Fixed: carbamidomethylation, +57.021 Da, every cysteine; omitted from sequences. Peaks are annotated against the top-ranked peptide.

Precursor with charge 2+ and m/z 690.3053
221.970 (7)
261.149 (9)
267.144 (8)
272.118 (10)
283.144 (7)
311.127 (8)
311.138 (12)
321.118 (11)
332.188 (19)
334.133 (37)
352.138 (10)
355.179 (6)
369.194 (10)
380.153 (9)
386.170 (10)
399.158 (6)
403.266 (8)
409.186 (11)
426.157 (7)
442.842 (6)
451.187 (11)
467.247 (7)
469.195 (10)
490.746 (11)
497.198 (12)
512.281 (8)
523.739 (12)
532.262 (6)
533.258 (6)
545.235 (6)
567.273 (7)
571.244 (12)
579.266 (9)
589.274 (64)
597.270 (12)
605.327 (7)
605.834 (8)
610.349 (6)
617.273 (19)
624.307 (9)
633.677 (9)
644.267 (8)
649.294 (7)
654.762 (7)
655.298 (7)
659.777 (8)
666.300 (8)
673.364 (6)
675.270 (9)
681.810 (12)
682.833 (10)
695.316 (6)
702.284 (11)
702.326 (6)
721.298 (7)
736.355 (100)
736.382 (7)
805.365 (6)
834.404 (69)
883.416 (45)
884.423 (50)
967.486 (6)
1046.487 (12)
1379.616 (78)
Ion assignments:
- y3, 369.194
- y4, 532.262
- y5, 589.274
- y6, 736.355
- y7, 883.416
- y8, 1046.487
- y8^2+, 523.739
- y9^2+, 597.270
- b3, 334.133
- b4, 497.198
- b5, 644.267
- prec-NH3^2+, 681.810
- y7 13C, 884.423
Peptide matches: {"ADFYFFGYGHR": "99%"}
PTMs: none; Molecular formula: C68H82N16O16; Theoretical neutral mass: 1378.6095 Da; Share of listed intensity explained: 40%; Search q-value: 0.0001; Order not fixed by the main ion series: A1-D2, G9-R11

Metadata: The proteins were cleaved with trypsin.